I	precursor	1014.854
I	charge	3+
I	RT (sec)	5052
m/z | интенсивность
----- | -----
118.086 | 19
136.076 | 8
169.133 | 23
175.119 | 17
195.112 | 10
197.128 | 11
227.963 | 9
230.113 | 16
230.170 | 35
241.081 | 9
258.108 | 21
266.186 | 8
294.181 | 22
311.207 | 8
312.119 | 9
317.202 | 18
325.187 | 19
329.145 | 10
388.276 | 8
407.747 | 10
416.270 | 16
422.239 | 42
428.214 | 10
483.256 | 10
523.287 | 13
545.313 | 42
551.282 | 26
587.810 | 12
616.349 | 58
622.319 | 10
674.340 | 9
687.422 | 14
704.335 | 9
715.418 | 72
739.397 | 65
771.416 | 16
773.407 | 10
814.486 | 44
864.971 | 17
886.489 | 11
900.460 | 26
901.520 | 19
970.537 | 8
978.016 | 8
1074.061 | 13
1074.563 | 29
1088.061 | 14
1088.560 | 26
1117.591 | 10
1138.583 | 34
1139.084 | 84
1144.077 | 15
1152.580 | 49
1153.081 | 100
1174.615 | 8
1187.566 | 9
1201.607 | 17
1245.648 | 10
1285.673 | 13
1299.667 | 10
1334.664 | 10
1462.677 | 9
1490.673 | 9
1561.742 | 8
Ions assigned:
118.086 y1 +V
739.397 y7
317.202 b1 +[+229.1629]-S
416.270 b2 +V
545.313 b3 +E
616.349 b4 +A
715.418 b5 +V
814.486 b6 +V
901.520 b7 +S
1117.591 b9 +SE
1174.615 b10 +G
1245.648 b11 +A
864.971 b15++
978.016 b17++ +PE
1088.061 b19++ +GY
1152.580 b20++ +E
428.214 y4-H2O
970.537 b8-H2O
1144.077 b20-NH3++
388.276 a2
687.422 a5
258.108 int(EGA)
294.181 int(PPV)
325.187 int(PVQ)
329.145 int(QEA)
422.239 int(PPVQ)
551.282 int(PPVQE)
622.319 int(PPVQEA)
136.076 imm Y
230.170 cleaved tag
1088.560 b19++ M+1
1153.081 b20++ M+1
Best match: [+229.1629]-SVEAVVSSEGAVIDRPEGYEPPVQEAV (confidence 99%)
Bonds covered: 15 of 26 | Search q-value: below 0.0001 | Protein match: Small ribosomal subunit protein eS1 (RpS3A, P55830) | Location: 242-268 | Stretches of unproven order: S8-E9, V12-R15, P16-E17, G18-Y19, P21-A26

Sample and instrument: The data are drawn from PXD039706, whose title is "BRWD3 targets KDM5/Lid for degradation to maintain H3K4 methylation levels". Sample origin: Drosophila melanogaster. Sample details: material: embryos; time: 18-24 h after egg laying; extract: anti-HA immunoprecipitation; mixed conditions: BRWD3-HA IP and Oregon-R control IP, 3 replicates each. Enzymatic digestion was performed using trypsin. Instrument: Orbitrap Fusion (fragmentation by HCD).